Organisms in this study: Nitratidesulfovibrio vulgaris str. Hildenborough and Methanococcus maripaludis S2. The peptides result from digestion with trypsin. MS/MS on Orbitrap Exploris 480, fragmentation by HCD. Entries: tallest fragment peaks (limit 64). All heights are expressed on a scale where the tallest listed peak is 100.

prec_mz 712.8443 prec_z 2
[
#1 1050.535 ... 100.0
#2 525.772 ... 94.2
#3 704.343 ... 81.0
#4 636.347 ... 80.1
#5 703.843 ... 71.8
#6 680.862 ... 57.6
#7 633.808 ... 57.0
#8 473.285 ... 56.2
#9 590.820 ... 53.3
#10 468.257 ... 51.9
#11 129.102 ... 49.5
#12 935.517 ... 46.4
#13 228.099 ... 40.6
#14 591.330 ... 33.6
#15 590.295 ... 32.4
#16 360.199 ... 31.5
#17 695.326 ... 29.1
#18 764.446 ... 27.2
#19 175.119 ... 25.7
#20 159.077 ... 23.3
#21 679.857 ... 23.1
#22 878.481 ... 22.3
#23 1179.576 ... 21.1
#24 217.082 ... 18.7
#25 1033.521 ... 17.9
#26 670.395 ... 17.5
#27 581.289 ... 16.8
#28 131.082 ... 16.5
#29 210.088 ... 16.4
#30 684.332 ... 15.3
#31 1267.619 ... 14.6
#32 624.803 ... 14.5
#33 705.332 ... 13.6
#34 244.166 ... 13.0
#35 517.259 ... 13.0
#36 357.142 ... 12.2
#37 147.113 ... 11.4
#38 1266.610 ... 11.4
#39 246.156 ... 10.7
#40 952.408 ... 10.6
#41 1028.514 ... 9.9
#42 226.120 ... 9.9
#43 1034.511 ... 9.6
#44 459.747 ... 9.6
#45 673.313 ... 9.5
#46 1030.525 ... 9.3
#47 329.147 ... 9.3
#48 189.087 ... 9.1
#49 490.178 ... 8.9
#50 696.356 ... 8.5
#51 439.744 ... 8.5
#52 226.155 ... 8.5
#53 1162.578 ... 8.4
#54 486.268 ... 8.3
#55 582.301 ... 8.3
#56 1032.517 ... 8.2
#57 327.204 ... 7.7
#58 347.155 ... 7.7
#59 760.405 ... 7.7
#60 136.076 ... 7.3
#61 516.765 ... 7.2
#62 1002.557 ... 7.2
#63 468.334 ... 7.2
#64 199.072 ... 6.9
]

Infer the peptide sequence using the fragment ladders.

The 2+ precursor ion, m/z 712.8443, has neutral mass 1423.674 Da.

y ions: C-terminus first, starting mass water plus a proton (19.018):
y1 175.119: +156.101 = R
y2 246.156: +71.037 = A
y3 360.199: +114.043 = N
y4 473.285: +113.086 = L/I
y5 636.347: +163.062 = Y
y6 764.446: +128.099 = K
y7 878.481: +114.035 = N
y9 1050.535: +172.054 = a gap (could be D + G, in either order)
y10 1179.576: +129.041 = E
y11 1266.610: +87.034 = S
Delta (MH+ - last y): 158.07 = a gap (could be A + S, or G + T, in either order)

From a start of one proton (1.007), the b ions read from the N-terminal end:
b2 159.077: +158.070 = a gap (could be A + S, or G + T, in either order)
b? 490.178: +331.101 = a stretch that the mass alone does not identify
b? 952.408: +462.230 = a stretch that the mass alone does not identify

Between the cleavages of b 490.178 and y 1050.535, by the precursor mass: 115.02 = a gap consistent with D
Between the cleavages of b 490.178 and y 878.481, by the precursor mass: 57.03 = G

Reading, N- to C-terminus: (158.070 Da)SE(115.02 Da)GNKYLNAR (unresolved stretches are given as masses). Leu and Ile weigh the same, so both are written L.

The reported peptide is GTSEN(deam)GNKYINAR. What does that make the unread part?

158.070 = GT (calculated 158.069)
115.02 = N(deam) (calculated 115.027)
Whole peptide: calculated 1423.669 Da, measured 1423.674.

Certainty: firm, 99%
Labelled peaks:
131.08,a2
136.08,imm. Y
159.08,b2
175.12,y1
189.09,internal TS
199.07,internal SE-H2O
217.08,internal SE
228.10,b3-H2O
246.16,y2
357.14,b4-H2O
360.20,y3
439.74,y7^2+
459.75,y8-NH3^2+
468.26,y8^2+
473.29,y4
490.18,b5
517.26,y9-NH3^2+
525.77,y9^2+
581.29,y10-H2O^2+
590.30,y10^2+
624.80,y11-H2O^2+
633.81,y11^2+
636.35,y5
684.33,y12^2+
703.84,p-H2O^2+
704.34,p-H2O^2+ isotope
764.45,y6
878.48,y7
952.41,b9
1050.54,y9
1179.58,y10
1266.61,y11
1267.62,y11 isotope